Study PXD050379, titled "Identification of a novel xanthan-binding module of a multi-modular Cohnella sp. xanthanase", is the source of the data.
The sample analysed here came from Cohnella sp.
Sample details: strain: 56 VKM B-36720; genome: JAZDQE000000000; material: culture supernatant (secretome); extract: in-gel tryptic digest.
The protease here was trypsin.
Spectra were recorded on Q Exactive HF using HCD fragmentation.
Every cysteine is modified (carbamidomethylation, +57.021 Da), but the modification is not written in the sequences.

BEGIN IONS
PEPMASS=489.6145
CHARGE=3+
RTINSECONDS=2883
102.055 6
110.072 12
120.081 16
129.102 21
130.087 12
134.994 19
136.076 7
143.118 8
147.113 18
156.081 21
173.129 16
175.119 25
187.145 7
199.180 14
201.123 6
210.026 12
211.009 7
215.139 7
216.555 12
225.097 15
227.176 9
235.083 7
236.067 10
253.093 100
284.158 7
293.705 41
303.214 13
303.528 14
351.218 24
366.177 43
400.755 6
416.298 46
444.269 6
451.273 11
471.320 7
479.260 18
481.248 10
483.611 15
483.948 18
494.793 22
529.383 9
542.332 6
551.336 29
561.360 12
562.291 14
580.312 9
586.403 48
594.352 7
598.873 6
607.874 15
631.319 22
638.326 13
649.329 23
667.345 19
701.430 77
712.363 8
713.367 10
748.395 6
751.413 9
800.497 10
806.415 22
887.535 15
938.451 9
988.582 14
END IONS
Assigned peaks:
175.119 → y1 +R
303.214 → y2 +K
416.298 → y3 +L
529.383 → y4 +I
586.403 → y5 +G
293.705 → y5 2+
701.430 → y6 +D
351.218 → y6 2+
800.497 → y7 +V
400.755 → y7 2+
887.535 → y8 +S
444.269 → y8 2+
988.582 → y9 +T
494.793 → y9 2+
551.336 → y10 2+ +L
607.874 → y11 2+ +I
451.273 → y12 3+ +H
253.093 → b2 +DH
366.177 → b3 +I
479.260 → b4 +L
580.312 → b5 +T
667.345 → b6 +S
938.451 → b9 +VDG
542.332 → y10-H2O 2+
598.873 → y11-H2O 2+
235.083 → b2-H2O
649.329 → b6-H2O
748.395 → b7-H2O
225.097 → a2
483.611 → precursor-H2O 3+
187.145 → int LT-CO
199.180 → int IL-CO
215.139 → int LT
227.176 → int IL
110.072 → imm(H)
483.948 → precursor-H2O 3+ isotope
Rank 1: DHILTSVDGILKR (99%)
Calculated mass: 1465.8253 Da
Error: -2.5 ppm
Matched intensity: 68%
Bond coverage: 12 of 12
From protein: Aldo/keto reductase family oxidoreductase (KB449_33520, A0ABT6TSR2)
Measured neutral mass: 1465.822 Da
Stretches of unproven order: none